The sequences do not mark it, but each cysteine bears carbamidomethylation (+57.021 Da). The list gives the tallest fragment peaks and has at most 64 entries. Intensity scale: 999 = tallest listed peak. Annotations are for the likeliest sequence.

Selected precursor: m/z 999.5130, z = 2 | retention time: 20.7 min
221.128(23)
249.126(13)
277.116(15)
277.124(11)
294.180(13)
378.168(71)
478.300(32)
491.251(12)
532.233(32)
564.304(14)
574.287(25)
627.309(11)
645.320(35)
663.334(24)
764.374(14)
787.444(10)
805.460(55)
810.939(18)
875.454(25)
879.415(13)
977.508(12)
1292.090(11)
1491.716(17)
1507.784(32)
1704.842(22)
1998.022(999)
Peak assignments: 294.180 [y2], 478.300 [y4], 805.460 [y7], 1507.784 [y14], 810.939 [y15++], 875.454 [y16++], 249.126 [b2], 378.168 [b3], 491.251 [b4], 663.334 [b6], 764.374 [b7], 879.415 [b8], 1704.842 [b16], 574.287 [b5-H2O], 645.320 [b6-H2O], 221.128 [a2], 1998.022 [precursor]
Peptide: TFEITATDDAKPMVLAFK
Conf.: 99%
Elemental formula: C91H144N20O28S
Bonds covered: 9 of 17
Protein: Elongation factor G (fusA, B2UMU2)
Organism: Akkermansia muciniphila
Observed mass: 1997.011 Da
Order not fixed by the main ion series: T1-F2, T5-A6, D9-K11, P12-V14, L15-A16, F17-K18

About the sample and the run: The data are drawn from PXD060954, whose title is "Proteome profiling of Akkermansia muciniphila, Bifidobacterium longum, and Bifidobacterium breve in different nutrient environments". Sample origin: Akkermansia muciniphila ATCC BAA-835. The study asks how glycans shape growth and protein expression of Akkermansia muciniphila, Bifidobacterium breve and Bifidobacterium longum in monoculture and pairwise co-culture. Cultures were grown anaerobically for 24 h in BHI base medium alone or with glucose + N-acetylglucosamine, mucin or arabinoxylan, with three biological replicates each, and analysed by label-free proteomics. Experimental condition: strain: ATCC BAA-835; treatment: monoculture; medium: BHI base medium; material: cell pellet; time: 24 h. Digestion of the proteins employed trypsin. Spectra were acquired on timsTOF Pro.